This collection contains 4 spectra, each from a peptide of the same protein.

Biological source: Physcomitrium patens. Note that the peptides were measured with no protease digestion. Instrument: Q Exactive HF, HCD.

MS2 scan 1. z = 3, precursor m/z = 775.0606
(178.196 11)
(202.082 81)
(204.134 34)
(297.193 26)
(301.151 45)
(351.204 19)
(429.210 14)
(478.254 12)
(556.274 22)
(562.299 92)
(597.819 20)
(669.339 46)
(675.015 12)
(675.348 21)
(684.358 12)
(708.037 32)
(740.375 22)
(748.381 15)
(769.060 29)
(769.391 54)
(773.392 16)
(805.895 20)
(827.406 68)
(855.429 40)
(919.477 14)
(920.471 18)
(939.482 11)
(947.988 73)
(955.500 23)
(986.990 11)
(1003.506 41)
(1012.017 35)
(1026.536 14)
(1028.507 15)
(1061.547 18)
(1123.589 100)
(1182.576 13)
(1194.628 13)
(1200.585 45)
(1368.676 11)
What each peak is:
| m/z | ion |
|---|---|
| 204.134 | y2 +GK |
| 351.204 | y3 +F |
| 669.339 | y7 |
| 740.375 | y8 +A |
| 827.406 | y9 +S |
| 955.500 | y10 +K |
| 478.254 | y10(2+) |
| 1026.536 | y11 +A |
| 1123.589 | y12 +P |
| 562.299 | y12(2+) |
| 1194.628 | y13 +A |
| 597.819 | y13(2+) |
| 748.381 | y16(2+) +EAT |
| 805.895 | y17(2+) +D |
| 855.429 | y18(2+) +V |
| 919.477 | y19(2+) +K |
| 947.988 | y20(2+) +G |
| 1012.017 | y21(2+) +Q |
| 675.015 | y21(3+) |
| 1061.547 | y22(2+) +V |
| 708.037 | y22(3+) |
| 202.082 | b2 +SN |
| 301.151 | b3 +V |
| 429.210 | b4 +Q |
| 1028.507 | b10 |
| 1200.585 | b12 +TA |
| 1368.676 | b14 +PA |
| 986.990 | b21(2+) |
| 675.348 | y15-17(2+) |
| 939.482 | y20-17(2+) |
| 1003.506 | y21-17(2+) |
| 556.274 | b11-18(2+) |
| 1182.576 | b12-18 |
| 769.060 | precursor-18(3+) |
| 769.391 | precursor-17(3+) |
| 297.193 | internal PAK |
Interpretation: SNVQGKVDEATAPAKSAGGGFFGK - almost certain, 99%

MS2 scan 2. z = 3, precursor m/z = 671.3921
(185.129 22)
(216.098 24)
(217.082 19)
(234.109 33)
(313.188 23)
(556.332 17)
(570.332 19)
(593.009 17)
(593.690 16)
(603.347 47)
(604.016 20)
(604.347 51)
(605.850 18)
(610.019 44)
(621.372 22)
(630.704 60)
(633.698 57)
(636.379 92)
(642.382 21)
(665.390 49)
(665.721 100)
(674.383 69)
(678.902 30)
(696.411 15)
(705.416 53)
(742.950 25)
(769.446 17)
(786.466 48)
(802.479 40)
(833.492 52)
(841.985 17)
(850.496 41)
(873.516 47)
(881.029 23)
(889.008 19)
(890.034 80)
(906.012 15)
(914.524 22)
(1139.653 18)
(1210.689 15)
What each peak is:
| m/z | ion |
|---|---|
| 234.109 | y2 +QS |
| 603.347 | y6 |
| 674.383 | y7 +A |
| 802.479 | y8 +K |
| 873.516 | y9 +A |
| 678.902 | y15(2+) |
| 742.950 | y16(2+) +K |
| 786.466 | y17(2+) +S |
| 850.496 | y18(2+) +Q |
| 914.524 | y19(2+) +Q |
| 610.019 | y19(3+) |
| 633.698 | y20(3+) +A |
| 185.129 | b2 +IA |
| 313.188 | b3 +Q |
| 1139.653 | b12 |
| 570.332 | b12(2+) |
| 1210.689 | b13 +A |
| 605.850 | b13(2+) |
| 705.416 | b15(2+) +KA |
| 769.446 | b17(2+) +GA |
| 833.492 | b18(2+) +K |
| 890.034 | b19(2+) +I |
| 216.098 | y2-18 |
| 217.082 | y2-17 |
| 841.985 | y18-17(2+) |
| 906.012 | y19-17(2+) |
| 696.411 | b15-18(2+) |
| 881.029 | b19-18(2+) |
| 665.390 | precursor-18(3+) |
| 665.721 | precursor-17(3+) |
Interpretation: IAQQSKGAKGAVAKAGAKIQS - almost certain, 99%

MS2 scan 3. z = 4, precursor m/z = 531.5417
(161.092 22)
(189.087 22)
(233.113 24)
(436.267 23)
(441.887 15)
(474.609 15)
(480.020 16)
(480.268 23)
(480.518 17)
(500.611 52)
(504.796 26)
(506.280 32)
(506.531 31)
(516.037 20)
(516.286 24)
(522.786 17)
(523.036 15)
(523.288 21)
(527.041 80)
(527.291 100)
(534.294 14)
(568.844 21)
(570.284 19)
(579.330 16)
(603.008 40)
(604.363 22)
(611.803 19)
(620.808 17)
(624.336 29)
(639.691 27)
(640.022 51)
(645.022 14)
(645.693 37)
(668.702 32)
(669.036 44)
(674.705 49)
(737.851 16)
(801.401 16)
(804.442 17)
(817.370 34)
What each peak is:
| m/z | ion |
|---|---|
| 523.288 | y5 |
| 624.336 | y6 +T |
| 504.796 | y10(2+) |
| 568.844 | y11(2+) +K |
| 604.363 | y12(2+) +A |
| 436.267 | y13(3+) +V |
| 474.609 | y14(3+) +D |
| 804.442 | y16(2+) +AD |
| 579.330 | y17(3+) +K |
| 603.008 | y18(3+) +A |
| 645.693 | y19(3+) +Q |
| 674.705 | y20(3+) +S |
| 506.280 | y20(4+) |
| 189.087 | b2 +TS |
| 817.370 | b8 |
| 500.611 | b15(3+) |
| 534.294 | b16(3+) +T |
| 645.022 | b19(3+) +FGK |
| 668.702 | b20(3+) +A |
| 570.284 | b6-17 |
| 161.092 | a2 |
| 527.041 | precursor-18(4+) |
| 527.291 | precursor-17(4+) |
| 506.531 | y20(4+) iso1 |
| 669.036 | b20(3+) iso1 |
Interpretation: TSQAKADDVAKGAKKTFGKAT - almost certain, 99%

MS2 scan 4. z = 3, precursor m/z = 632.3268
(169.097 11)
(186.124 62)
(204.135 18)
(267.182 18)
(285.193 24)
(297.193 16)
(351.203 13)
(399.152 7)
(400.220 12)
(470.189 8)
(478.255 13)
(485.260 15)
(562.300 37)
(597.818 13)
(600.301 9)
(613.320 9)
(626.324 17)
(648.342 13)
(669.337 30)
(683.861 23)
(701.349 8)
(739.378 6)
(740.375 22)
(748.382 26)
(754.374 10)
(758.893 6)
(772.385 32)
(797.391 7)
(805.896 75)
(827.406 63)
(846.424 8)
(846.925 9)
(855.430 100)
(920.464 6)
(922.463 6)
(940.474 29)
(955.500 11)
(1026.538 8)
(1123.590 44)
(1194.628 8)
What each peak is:
| m/z | ion |
|---|---|
| 204.135 | y2 +GK |
| 351.203 | y3 +F |
| 669.337 | y7 |
| 740.375 | y8 +A |
| 827.406 | y9 +S |
| 955.500 | y10 +K |
| 478.255 | y10(2+) |
| 1026.538 | y11 +A |
| 1123.590 | y12 +P |
| 562.300 | y12(2+) |
| 1194.628 | y13 +A |
| 597.818 | y13(2+) |
| 648.342 | y14(2+) +T |
| 683.861 | y15(2+) +A |
| 748.382 | y16(2+) +E |
| 805.896 | y17(2+) +D |
| 855.430 | y18(2+) +V |
| 613.320 | y19(3+) +K |
| 186.124 | b2 +GK |
| 285.193 | b3 +V |
| 400.220 | b4 +D |
| 600.301 | b6 +EA |
| 701.349 | b7 +T |
| 772.385 | b8 +A |
| 940.474 | b10 +PA |
| 846.424 | b18(2+) |
| 739.378 | y16-18(2+) |
| 846.925 | y18-17(2+) |
| 169.097 | b2-17 |
| 267.182 | b3-18 |
| 754.374 | b8-18 |
| 922.463 | b10-18 |
| 626.324 | precursor-18(3+) |
| 297.193 | internal PAK |
Interpretation: GKVDEATAPAKSAGGGFFGK - almost certain, 99%

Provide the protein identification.
Uncharacterized protein (LOC112281944, A9RJU4).

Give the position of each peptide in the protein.
TSQAKADDVAKGAKKTFGKAT (193-213), SNVQGKVDEATAPAKSAGGGFFGK (230-253), GKVDEATAPAKSAGGGFFGK (234-253), IAQQSKGAKGAVAKAGAKIQS (254-274).

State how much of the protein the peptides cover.
24% (66 of 279 residues).